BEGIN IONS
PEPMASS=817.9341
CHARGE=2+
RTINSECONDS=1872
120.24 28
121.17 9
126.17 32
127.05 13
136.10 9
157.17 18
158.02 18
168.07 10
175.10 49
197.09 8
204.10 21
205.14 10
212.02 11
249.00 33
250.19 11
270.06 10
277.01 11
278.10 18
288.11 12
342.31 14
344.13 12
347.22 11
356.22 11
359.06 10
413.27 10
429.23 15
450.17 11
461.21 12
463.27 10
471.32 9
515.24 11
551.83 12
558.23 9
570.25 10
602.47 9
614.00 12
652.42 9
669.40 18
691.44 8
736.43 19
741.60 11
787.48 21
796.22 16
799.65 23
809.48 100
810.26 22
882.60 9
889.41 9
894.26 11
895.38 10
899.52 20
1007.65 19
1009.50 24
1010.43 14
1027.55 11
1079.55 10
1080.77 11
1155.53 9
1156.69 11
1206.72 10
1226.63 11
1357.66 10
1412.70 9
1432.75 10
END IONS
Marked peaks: y1 +R (175.10), y6 (736.43), y9 +ITE (1079.55), b3 +RGQ (342.31), b6 +LTI (669.40), b8 +TE (899.52), b9 +Q (1027.55), b10 +Q (1155.53), b11 +A (1226.63), b11^2+ (614.00), y1-H2O (157.17), y4-NH3 (463.27), b2-NH3 (197.09), b6-NH3 (652.42), b9-H2O (1009.50), a13 (1432.75), immonium Y (136.10), b9-H2O 13C (1010.43)
Candidate: RGQLTITEQQAYAR - high, 99%
Modifications: none
Formula: C69H115N23O23
Precursor mass error: +0.0 ppm
Matched intensity: 28%
Bond coverage: 8 of 13
From protein: NADH:ubiquinone reductase (non-electrogenic) (ndh, A0QYD6)
Protein positions: 423-436
Taxon: Mycolicibacterium smegmatis
Observed mass: 1633.854 Da

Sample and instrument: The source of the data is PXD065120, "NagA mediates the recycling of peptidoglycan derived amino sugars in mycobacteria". Species: Mycolicibacterium smegmatis. Sample details: material: whole cells; medium: Middlebrook 7H9; time: mid-exponential phase (OD600 0.8); genotype: wild type. Proteins were digested with trypsin. Spectra from Orbitrap Fusion. MS2 resolution: low (0.5 m/z tolerance).